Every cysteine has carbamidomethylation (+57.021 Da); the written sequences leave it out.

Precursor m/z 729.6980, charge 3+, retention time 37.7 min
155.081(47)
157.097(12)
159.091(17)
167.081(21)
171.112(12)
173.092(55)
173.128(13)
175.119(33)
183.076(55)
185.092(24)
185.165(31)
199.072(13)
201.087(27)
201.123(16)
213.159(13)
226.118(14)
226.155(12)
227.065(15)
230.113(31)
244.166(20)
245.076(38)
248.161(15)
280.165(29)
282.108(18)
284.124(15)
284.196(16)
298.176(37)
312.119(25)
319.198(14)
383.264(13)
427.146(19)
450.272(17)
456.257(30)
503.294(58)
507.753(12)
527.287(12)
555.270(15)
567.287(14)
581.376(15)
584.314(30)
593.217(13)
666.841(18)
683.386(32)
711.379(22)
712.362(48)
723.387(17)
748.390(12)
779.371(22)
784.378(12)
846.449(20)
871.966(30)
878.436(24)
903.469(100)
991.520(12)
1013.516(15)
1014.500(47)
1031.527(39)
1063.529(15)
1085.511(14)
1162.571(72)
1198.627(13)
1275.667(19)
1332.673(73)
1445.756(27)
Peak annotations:
m/z 248.161: y2 +TK
m/z 319.198: y3 +A
m/z 456.257: y4 +H
m/z 584.314: y5 +Q
m/z 683.386: y6 +V
m/z 846.449: y7 +Y
m/z 903.469: y8 +G
m/z 1031.527: y9 +Q
m/z 1162.571: y10 +M
m/z 1332.673: y12 +GL
m/z 666.841: y12²⁺
m/z 1445.756: y13 +L
m/z 723.387: y13²⁺
m/z 871.966: y16²⁺ +PSL
m/z 201.087: b2 +EA
m/z 567.287: y5-NH3
m/z 1013.516: y9-H2O
m/z 1014.500: y9-NH3
m/z 507.753: y9-NH3²⁺
m/z 183.076: b2-H2O
m/z 312.119: b3-H2O
m/z 427.146: b4-H2O
m/z 173.092: a2
m/z 157.097: internal PS-CO
m/z 167.081: internal PS-H2O
m/z 171.112: internal LG
m/z 173.128: internal SL-CO
m/z 185.092: internal PS
m/z 201.123: internal SL
m/z 227.065: internal ED-H2O
m/z 245.076: internal ED
m/z 280.165: internal PSL-H2O
m/z 284.196: internal LLG
m/z 298.176: internal PSL
Top candidate: EAEDPSLLGLMQGYVQHATK
ID confidence: confident, 99%
Mods: none
Chemical formula: C95H151N25O32S
Error: +2.0 ppm
Share of listed intensity explained: 62%
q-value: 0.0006

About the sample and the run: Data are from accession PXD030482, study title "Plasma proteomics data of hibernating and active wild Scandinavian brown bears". Taxonomy: Ursus arctos arctos. Recorded for this sample: material: blood plasma (EDTA); extract: 50K MWCO filter permeate. Digestion protease: trypsin. Measured on Q Exactive HF (HCD).